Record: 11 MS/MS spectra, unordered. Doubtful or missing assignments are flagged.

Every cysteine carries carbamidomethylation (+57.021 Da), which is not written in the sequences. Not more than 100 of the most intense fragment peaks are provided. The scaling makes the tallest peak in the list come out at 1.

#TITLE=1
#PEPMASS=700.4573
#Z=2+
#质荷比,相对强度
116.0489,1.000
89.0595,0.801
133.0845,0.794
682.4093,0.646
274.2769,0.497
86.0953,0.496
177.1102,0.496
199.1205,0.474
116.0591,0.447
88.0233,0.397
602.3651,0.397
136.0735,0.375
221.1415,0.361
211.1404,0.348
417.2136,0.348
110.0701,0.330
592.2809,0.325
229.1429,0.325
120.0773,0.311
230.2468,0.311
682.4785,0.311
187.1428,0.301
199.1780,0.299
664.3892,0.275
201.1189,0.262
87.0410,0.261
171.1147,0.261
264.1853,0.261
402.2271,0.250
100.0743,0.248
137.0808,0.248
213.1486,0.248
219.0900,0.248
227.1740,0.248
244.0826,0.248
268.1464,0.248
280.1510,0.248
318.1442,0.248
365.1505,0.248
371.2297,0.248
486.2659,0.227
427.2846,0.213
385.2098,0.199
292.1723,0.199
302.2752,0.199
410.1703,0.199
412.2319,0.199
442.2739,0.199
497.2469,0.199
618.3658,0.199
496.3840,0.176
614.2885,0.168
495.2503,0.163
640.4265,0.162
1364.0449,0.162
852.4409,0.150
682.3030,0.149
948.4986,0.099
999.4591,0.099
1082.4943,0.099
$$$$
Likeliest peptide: no peptide assigned

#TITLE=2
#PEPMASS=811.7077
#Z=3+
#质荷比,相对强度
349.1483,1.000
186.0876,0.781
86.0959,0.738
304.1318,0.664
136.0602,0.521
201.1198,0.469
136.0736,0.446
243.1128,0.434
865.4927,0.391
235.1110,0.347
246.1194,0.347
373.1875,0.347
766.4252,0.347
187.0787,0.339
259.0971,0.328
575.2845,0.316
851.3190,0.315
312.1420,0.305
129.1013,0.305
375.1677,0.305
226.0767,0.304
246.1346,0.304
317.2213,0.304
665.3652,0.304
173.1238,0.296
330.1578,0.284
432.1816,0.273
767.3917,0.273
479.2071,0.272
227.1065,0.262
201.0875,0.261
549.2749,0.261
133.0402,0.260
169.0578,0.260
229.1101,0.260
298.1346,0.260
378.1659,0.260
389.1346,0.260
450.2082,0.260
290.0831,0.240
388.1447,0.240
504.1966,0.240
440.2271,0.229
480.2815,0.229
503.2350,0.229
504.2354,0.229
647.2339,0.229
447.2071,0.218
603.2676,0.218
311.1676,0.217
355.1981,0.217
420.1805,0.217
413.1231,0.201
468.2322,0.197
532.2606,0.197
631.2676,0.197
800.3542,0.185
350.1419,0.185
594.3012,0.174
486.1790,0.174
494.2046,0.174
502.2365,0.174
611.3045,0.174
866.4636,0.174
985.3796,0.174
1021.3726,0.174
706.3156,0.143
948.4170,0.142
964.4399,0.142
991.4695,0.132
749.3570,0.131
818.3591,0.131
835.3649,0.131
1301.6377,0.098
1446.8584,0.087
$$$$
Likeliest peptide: NAGYTVDGGMAEECIVTANYAVK
Confidence: 90%
Peak identities:
| m/z | ion |
|---|---|
| 317.2213 | y3 |
| 480.2815 | y4 |
| 665.3652 | y6 |
| 766.4252 | y7 |
| 865.4927 | y8 |
| 186.0876 | b2 |
| 243.1128 | b3 |
| 835.3649 | b9 |
| 169.0578 | b2-17 |
| 86.0959 | L/I immonium |
| 136.0736 | Y immonium |

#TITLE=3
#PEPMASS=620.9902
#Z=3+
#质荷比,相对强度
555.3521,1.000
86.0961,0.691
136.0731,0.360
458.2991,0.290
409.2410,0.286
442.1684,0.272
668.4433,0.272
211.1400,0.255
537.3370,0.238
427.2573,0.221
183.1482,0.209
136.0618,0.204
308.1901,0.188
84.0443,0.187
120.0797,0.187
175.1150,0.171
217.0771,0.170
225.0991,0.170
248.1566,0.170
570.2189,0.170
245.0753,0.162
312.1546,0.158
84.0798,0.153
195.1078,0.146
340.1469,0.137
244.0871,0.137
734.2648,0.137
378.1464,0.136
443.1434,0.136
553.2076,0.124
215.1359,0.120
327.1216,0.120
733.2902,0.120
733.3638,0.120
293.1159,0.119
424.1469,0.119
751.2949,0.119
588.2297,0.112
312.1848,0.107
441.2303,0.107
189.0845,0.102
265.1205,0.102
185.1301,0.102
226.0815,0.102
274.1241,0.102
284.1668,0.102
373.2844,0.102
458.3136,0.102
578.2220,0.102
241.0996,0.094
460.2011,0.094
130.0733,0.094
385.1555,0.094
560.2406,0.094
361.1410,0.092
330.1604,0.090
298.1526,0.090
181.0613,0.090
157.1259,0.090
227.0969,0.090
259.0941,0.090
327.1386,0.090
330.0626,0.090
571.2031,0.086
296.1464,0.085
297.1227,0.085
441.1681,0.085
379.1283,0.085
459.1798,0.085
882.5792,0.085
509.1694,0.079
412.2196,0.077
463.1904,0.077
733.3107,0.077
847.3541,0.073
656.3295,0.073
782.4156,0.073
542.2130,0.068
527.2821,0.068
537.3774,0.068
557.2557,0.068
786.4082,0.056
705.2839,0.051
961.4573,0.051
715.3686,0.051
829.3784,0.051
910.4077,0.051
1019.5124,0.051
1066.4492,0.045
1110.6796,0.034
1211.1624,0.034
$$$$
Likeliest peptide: QNTDEYIDTILPPLTK
Confidence: 99%
Peak identities:
| m/z | ion |
|---|---|
| 248.1566 | y2 |
| 458.2991 | y4 |
| 555.3521 | y5 |
| 668.4433 | y6 |
| 882.5792 | y8 |
| 1110.6796 | y10 |
| 459.1798 | b4 |
| 588.2297 | b5 |
| 751.2949 | b6 |
| 537.3370 | y5-18 |
| 225.0991 | b2-18 |
| 226.0815 | b2-17 |
| 441.1681 | b4-18 |
| 570.2189 | b5-18 |
| 571.2031 | b5-17 |
| 733.2902 | b6-18 |
| 734.2648 | b6-17 |
| 847.3541 | b7-17 |
| 84.0443 | E-18 immonium |
| 84.0798 | K-17 immonium |
| 86.0961 | L/I immonium |
| 136.0731 | Y immonium |

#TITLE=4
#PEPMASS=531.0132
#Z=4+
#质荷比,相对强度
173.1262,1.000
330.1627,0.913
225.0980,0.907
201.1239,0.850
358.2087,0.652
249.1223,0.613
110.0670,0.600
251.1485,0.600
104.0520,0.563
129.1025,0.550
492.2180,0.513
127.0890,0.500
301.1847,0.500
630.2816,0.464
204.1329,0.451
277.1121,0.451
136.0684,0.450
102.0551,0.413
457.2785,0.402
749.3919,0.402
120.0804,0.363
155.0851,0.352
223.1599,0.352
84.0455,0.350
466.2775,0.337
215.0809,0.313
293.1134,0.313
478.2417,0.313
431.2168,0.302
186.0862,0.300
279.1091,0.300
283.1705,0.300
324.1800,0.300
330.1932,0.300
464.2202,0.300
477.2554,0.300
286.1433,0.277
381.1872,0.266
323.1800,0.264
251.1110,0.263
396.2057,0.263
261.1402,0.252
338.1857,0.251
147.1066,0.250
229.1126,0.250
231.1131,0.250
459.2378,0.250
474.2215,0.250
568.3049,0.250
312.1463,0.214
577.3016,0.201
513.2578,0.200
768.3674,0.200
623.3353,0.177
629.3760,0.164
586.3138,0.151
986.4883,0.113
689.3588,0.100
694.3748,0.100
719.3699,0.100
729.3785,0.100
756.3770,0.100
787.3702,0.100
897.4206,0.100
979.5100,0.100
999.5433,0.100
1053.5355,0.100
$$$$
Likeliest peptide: TVEFMAAEGVSHLYEVGPGK
Confidence: 99%
Peak identities:
| m/z | ion |
|---|---|
| 204.1329 | y2 |
| 301.1847 | y3 |
| 358.2087 | y4 |
| 457.2785 | y5 |
| 586.3138 | y6 |
| 749.3919 | y7 |
| 999.5433 | y9 |
| 201.1239 | b2 |
| 330.1627 | b3 |
| 630.2816 | b12^2 |
| 768.3674 | b14^2 |
| 129.1025 | y1-18 |
| 568.3049 | y6-18 |
| 173.1262 | a2 |
| 381.1872 | GVSH internal |
| 84.0455 | E-18 immonium |
| 102.0551 | E immonium |
| 104.0520 | M immonium |
| 120.0804 | F immonium |

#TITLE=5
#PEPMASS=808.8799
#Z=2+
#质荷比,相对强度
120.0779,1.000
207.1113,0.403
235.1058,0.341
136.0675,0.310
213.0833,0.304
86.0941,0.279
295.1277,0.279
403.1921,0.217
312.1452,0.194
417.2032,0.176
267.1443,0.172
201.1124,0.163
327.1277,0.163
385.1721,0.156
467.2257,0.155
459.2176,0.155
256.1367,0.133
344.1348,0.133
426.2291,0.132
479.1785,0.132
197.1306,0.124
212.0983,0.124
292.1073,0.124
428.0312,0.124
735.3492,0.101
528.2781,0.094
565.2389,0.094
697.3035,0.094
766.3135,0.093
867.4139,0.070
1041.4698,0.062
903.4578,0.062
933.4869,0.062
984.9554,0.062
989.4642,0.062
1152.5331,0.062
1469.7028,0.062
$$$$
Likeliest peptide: SFVSLSENPDVFFE
Confidence: 55%
Peak identities:
| m/z | ion |
|---|---|
| 295.1277 | y2 |
| 235.1058 | b2 |
| 1469.7028 | b13 |
| 735.3492 | y6-18 |
| 403.1921 | b4-18 |
| 207.1113 | a2 |
| 327.1277 | NPD internal |
| 86.0941 | L/I immonium |
| 120.0779 | F immonium |

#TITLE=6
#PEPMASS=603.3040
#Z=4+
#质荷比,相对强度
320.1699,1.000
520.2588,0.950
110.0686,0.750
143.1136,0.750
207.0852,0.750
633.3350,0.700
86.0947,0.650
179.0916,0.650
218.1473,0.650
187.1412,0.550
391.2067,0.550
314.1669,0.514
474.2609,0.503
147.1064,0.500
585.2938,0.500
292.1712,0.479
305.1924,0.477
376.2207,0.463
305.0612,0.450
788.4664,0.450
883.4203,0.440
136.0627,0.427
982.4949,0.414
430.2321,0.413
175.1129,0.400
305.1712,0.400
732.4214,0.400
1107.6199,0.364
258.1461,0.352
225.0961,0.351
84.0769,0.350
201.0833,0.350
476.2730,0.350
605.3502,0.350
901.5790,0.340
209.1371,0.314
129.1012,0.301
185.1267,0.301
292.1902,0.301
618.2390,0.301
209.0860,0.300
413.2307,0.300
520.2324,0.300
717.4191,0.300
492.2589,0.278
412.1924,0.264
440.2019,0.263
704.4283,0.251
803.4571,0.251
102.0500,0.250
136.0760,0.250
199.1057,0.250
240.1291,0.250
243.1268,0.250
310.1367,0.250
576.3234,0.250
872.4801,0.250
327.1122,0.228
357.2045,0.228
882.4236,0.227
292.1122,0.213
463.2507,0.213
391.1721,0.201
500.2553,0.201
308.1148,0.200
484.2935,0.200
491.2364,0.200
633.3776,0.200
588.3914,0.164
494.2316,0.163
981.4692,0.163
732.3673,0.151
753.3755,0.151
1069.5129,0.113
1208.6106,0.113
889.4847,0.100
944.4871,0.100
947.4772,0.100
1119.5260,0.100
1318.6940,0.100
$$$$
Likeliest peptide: none found

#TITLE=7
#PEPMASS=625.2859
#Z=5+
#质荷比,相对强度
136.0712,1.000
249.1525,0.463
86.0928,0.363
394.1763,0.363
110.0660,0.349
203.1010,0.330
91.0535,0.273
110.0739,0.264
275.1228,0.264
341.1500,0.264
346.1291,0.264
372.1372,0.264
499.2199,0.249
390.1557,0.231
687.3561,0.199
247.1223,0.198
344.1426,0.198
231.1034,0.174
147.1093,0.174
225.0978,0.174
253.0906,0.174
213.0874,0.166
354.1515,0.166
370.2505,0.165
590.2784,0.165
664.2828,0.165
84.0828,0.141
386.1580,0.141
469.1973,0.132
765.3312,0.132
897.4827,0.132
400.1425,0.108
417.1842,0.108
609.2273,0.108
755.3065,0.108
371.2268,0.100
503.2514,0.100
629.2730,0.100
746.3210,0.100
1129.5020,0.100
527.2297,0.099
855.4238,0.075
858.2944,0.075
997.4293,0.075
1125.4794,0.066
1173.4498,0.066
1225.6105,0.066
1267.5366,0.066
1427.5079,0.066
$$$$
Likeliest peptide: no reliable match

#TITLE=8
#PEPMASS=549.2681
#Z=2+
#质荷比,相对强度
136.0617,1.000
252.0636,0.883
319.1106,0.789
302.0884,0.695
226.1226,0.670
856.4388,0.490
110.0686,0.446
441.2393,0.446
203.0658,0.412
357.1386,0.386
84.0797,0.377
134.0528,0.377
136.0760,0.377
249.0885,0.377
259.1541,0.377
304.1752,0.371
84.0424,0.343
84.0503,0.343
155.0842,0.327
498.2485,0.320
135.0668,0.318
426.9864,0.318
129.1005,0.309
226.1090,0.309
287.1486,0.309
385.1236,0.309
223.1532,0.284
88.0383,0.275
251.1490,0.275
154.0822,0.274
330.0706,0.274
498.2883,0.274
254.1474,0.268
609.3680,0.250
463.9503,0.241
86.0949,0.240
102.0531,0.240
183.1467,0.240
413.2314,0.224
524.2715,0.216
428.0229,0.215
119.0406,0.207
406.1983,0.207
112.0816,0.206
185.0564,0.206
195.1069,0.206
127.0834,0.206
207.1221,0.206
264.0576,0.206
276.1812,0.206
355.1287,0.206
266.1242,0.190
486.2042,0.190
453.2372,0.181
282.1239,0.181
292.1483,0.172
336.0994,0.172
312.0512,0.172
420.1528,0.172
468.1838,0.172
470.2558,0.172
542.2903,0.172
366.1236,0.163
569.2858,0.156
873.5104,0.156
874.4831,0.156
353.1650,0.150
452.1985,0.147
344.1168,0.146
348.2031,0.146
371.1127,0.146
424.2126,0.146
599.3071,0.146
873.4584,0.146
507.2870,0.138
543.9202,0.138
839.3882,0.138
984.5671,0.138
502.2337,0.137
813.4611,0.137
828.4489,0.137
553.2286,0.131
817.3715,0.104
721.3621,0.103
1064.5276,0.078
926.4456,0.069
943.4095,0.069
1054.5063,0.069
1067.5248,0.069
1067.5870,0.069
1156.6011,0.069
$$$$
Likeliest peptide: unidentified

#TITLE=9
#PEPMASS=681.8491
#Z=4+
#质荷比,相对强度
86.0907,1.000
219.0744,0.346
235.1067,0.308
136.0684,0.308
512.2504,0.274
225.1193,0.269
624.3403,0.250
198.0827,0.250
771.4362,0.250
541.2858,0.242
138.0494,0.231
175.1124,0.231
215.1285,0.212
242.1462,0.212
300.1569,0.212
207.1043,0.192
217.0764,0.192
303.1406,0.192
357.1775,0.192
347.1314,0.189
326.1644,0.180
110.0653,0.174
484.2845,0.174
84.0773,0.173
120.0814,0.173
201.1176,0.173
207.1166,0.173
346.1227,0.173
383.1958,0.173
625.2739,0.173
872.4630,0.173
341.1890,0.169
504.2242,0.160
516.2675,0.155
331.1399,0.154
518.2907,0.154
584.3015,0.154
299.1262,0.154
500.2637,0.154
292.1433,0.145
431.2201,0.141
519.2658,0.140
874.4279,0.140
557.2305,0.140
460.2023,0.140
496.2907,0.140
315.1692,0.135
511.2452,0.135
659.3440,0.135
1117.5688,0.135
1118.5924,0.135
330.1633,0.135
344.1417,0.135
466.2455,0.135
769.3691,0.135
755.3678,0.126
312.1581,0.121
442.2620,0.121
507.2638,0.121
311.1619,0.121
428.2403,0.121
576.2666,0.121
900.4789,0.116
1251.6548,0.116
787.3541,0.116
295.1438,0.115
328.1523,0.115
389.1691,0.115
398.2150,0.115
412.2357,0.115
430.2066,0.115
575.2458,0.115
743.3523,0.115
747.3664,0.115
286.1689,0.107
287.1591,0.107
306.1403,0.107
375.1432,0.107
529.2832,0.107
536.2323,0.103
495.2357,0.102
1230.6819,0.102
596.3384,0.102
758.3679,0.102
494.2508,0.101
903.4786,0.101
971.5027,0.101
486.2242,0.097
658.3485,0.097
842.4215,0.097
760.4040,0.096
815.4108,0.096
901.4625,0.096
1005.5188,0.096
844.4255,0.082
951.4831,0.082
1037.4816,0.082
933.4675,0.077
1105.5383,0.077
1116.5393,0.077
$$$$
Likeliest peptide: unassigned

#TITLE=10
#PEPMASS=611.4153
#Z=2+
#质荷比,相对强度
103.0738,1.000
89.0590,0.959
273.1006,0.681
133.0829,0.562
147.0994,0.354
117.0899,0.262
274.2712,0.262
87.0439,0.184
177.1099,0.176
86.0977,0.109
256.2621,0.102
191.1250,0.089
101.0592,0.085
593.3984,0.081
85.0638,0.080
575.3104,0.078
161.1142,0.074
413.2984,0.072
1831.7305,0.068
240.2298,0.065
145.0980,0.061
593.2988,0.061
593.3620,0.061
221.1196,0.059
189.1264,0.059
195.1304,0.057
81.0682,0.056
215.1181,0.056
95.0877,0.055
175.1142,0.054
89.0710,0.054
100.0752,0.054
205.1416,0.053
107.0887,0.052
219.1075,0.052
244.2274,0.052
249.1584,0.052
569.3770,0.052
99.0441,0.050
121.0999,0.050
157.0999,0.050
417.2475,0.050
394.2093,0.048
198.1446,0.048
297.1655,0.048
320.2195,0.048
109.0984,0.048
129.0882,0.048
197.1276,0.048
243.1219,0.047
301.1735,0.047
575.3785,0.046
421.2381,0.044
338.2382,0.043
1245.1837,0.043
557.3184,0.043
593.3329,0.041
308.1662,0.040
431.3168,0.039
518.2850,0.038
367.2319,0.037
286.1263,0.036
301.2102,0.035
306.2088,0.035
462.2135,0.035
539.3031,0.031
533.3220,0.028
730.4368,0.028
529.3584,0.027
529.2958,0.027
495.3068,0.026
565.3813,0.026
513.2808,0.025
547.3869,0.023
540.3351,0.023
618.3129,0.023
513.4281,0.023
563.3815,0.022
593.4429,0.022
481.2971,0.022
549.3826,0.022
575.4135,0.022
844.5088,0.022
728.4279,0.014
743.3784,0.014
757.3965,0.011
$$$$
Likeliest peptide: unassigned

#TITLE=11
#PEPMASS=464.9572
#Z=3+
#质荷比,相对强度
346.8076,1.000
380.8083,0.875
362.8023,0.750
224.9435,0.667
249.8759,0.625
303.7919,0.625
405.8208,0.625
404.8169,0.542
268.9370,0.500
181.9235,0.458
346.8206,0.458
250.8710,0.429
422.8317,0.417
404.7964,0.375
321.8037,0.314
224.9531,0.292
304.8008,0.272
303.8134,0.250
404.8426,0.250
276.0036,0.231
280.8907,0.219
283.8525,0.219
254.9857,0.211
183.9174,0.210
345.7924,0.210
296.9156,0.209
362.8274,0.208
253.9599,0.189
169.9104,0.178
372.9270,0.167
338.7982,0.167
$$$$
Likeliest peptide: unassigned

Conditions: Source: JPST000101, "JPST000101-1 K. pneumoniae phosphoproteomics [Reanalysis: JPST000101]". In terms of species, the sample is from Klebsiella pneumoniae. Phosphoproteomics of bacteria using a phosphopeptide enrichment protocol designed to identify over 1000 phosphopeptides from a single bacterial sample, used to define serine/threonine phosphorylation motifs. The enzyme used for digestion was trypsin. What were the spectra measured on? TripleTOF 5600.